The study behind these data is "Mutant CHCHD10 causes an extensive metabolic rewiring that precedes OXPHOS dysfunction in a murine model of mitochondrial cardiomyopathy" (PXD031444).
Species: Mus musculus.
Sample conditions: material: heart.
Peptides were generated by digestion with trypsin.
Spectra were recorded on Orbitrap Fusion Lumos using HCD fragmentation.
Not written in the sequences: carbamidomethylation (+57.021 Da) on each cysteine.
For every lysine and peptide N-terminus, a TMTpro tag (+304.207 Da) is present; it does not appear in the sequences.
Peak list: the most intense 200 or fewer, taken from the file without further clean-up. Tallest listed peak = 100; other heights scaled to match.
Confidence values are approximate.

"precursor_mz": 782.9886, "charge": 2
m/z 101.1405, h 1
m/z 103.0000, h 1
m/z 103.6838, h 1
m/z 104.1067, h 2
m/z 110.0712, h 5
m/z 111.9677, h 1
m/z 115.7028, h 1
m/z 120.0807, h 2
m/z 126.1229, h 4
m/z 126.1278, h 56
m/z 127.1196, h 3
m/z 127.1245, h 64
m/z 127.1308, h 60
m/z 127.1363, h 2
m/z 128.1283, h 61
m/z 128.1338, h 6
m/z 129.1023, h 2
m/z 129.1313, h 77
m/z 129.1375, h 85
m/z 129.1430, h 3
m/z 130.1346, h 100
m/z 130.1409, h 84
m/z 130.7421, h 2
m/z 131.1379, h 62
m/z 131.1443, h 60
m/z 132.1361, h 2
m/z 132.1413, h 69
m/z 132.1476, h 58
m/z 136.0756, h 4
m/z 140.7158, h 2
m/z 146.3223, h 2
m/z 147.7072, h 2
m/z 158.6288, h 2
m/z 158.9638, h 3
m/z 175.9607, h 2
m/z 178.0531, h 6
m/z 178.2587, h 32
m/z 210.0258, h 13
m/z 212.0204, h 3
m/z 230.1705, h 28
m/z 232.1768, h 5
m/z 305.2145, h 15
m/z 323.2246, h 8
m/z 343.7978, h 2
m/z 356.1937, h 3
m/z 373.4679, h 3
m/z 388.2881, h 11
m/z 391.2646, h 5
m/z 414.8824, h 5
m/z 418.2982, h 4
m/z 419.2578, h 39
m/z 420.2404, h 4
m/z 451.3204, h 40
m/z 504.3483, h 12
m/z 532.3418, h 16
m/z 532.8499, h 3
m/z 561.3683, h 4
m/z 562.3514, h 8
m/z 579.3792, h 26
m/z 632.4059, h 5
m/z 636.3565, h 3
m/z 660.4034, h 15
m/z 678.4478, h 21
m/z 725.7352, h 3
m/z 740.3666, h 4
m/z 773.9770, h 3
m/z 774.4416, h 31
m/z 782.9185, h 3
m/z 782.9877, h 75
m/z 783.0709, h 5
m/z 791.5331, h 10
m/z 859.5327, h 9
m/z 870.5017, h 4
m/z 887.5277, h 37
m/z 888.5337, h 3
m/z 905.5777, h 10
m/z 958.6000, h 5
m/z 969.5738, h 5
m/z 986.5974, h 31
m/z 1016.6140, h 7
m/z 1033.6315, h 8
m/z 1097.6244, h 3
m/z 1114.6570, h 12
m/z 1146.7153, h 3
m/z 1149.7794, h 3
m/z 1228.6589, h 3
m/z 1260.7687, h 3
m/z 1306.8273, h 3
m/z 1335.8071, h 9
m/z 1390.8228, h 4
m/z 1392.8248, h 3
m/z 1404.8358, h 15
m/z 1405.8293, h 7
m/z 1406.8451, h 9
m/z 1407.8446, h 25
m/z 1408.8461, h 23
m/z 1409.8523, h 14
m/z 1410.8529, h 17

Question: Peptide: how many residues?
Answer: A total of 8 residues.

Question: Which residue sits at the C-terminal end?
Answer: K, that is, lysine.

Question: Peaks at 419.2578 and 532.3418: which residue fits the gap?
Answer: The gap amounts to 113.0840; the matching residue is leucine or isoleucine (L/I) at residue mass 113.0841.

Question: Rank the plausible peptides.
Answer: NIQNLVQK, probability 0.99

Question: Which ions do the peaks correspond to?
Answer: 126.1229 reporter | 126.1278 reporter | 127.1196 reporter | 127.1245 reporter | 127.1308 reporter | 127.1363 reporter | 128.1283 reporter | 128.1338 reporter | 129.1313 reporter | 129.1375 reporter | 129.1430 reporter | 130.1346 reporter | 130.1409 reporter | 131.1379 reporter | 131.1443 reporter | 132.1361 reporter | 132.1413 reporter | 132.1476 reporter | 305.2145 cleaved tag | 356.1937 int(IQN) | 391.2646 a(1) | 419.2578 b(1) | 451.3204 y(1) | 504.3483 a(2) | 532.3418 b(2) | 561.3683 y(2)-18 | 562.3514 y(2)-17 | 579.3792 y(2) | 632.4059 a(3) | 660.4034 b(3) | 678.4478 y(3) | 773.9770 p-18^2 | 774.4416 b(4) | 782.9877 p^2 | 791.5331 y(4) | 859.5327 a(5) | 870.5017 b(5)-17 | 887.5277 b(5) | 888.5337 b(5) 13C | 905.5777 y(5) | 958.6000 a(6) | 969.5738 b(6)-17 | 986.5974 b(6) | 1016.6140 y(6)-17 | 1033.6315 y(6) | 1097.6244 b(7)-17 | 1114.6570 b(7) | 1146.7153 y(7)

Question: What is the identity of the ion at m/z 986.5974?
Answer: m/z 986.5974 is identified as b(6), representing the first 6 residues (NIQNLV), charge 1+.

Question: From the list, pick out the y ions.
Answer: y1, y2, y3, y4, y5, y6 and y7.